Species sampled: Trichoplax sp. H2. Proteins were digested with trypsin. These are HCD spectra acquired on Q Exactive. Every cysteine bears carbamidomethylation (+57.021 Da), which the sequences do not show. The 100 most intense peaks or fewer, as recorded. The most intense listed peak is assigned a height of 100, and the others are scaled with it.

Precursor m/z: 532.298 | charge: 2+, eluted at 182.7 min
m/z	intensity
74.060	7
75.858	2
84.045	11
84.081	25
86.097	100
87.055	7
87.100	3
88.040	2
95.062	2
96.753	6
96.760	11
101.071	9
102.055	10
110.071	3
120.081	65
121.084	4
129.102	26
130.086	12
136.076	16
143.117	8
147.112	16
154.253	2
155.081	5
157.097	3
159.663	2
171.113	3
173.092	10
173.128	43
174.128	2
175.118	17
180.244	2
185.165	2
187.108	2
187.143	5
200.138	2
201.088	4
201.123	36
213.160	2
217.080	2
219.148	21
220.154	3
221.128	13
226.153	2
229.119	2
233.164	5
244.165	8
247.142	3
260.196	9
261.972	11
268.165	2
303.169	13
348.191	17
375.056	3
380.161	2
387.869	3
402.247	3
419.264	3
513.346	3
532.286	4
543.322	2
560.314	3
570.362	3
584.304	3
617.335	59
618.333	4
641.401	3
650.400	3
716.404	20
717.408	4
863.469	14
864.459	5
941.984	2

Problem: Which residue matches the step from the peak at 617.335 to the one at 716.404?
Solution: The observed gap, 99.069, agrees with the residue mass of valine (V), 99.068.

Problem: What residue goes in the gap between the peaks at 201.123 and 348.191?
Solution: Observed difference: 147.068. Matching residue: phenylalanine (F). Residue mass: 147.068.

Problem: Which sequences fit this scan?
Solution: {"SLFVGSALGGR": 0.99}

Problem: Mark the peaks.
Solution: 86.10 (L/I immonium), 87.10 (L/I immonium iso1), 120.08 (F immonium), 121.08 (F immonium iso1), 129.10 (int VG-CO), 143.12 (int LG-CO), 157.10 (int VG), 171.11 (int LG), 173.13 (a2+), 175.12 (y1+), 201.12 (b2+), 219.15 (int FV-CO), 220.15 (int FV-CO iso1), 247.14 (int FV), 348.19 (b3+), 402.25 (y4+), 560.31 (y6+), 617.34 (y7+), 618.33 (y7+ iso1), 716.40 (y8+), 717.41 (y8+ iso1), 863.47 (y9+)

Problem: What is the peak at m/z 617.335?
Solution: m/z 617.335 is labelled y7+, which refers to the last 7 residues (GSALGGR), charge 1+.